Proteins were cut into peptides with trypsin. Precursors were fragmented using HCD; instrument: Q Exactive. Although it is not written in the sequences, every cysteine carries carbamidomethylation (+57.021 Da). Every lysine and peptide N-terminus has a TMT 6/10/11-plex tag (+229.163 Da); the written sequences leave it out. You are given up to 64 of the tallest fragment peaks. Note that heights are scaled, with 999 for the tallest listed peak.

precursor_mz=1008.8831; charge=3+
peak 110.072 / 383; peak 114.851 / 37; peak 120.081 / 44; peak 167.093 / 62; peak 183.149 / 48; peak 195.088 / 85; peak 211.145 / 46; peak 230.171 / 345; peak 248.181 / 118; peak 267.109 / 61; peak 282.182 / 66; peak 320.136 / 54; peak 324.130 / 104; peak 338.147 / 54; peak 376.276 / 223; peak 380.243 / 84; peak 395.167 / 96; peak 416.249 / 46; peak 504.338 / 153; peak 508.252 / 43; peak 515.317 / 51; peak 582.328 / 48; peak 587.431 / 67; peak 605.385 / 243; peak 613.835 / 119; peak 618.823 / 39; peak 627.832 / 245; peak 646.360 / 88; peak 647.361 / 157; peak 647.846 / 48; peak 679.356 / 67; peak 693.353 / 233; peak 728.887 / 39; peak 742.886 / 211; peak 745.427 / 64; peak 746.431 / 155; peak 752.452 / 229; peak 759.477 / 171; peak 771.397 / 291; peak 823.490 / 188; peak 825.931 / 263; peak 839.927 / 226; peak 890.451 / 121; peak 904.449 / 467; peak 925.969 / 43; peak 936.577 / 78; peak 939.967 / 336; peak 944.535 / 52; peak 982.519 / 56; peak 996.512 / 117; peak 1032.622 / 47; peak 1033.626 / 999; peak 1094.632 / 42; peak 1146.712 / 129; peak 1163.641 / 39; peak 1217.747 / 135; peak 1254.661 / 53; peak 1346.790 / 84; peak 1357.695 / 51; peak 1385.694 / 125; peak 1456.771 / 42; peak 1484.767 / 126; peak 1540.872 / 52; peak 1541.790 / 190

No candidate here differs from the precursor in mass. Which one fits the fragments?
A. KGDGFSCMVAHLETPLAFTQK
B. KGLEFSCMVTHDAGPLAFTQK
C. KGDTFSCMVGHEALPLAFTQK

C = KGDTFSCMVGHEALPLAFTQK.

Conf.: very high, 99%
Fragment annotation: y1 (376.276), y2 (504.338), y3 (605.385), y4 (752.452), y5 (823.490), y6 (936.577), y7 (1033.626), y8 (1146.712), y9 (1217.747), y10 (1346.790), y12 (1540.872), b1 (587.431), b3 (759.477), b3^2 (380.243), b6 (1094.632), b7 (1254.661), b7^2 (627.832), b8 (1385.694), b8^2 (693.353), b9 (1484.767), b9^2 (742.886), b10 (1541.790), b10^2 (771.397), b11^2 (839.927), b12^2 (904.449), b13^2 (939.967), b14^2 (996.512), b7-H2O^2 (618.823), a8 (1357.695), a9 (1456.771), int GH-CO (167.093), int LP-CO (183.149), int GH (195.088), int LP (211.145), int HE (267.109), int ALP (282.182), int HEA-H2O (320.136), int GHE (324.130), int HEA (338.147), int GHEA (395.167), Imm-H (110.072), Imm-F (120.081), tag ion (230.171)